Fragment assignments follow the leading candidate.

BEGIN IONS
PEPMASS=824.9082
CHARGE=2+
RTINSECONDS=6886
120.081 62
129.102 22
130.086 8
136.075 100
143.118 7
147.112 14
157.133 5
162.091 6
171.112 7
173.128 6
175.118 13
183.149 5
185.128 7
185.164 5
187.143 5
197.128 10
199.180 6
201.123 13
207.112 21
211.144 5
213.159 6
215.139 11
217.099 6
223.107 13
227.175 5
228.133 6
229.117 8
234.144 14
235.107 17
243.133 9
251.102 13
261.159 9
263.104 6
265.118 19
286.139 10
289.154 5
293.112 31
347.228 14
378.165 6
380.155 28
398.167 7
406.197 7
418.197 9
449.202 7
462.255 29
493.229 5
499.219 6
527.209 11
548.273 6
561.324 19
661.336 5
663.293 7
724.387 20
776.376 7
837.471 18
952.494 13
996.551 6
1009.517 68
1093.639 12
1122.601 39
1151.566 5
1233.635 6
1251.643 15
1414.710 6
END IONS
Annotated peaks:
y1	147.112
y2	234.144
y3	347.228
y4	462.255
y5	561.324
y6	724.387
y7	837.471
y8	952.494
y9	1009.517
y10	1122.601
y11	1251.643
y12	1414.710
b2	235.107
b3	398.167
b4	527.209
y1-H2O	129.102
y1-NH3	130.086
y11-H2O	1233.635
b2-H2O	217.099
b3-H2O	380.155
a2	207.112
a4	499.219
internal-LG-CO	143.118
internal-LG	171.112
internal-LS-CO	173.128
internal-LS	201.123
internal-EL-CO	215.139
internal-SY-CO	223.107
internal-DL	229.117
internal-EL	243.133
internal-SY	251.102
internal-YE-CO	265.118
internal-LGD	286.139
internal-YE	293.112
internal-YVD	378.165
internal-YEL	406.197
internal-GDLY	449.202
internal-SYEL	493.229
imm F	120.081
imm Y	136.075
Call: FSYELGDLYVDLSK
Assignment confidence: 99%
Calculated monoisotopic mass: 1647.8032 Da | Share of listed intensity explained: 82% | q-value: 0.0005 | Stretches of unproven order: F1-S2

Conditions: For digestion, trypsin was used. Data were collected with HCD fragmentation on Q Exactive Plus.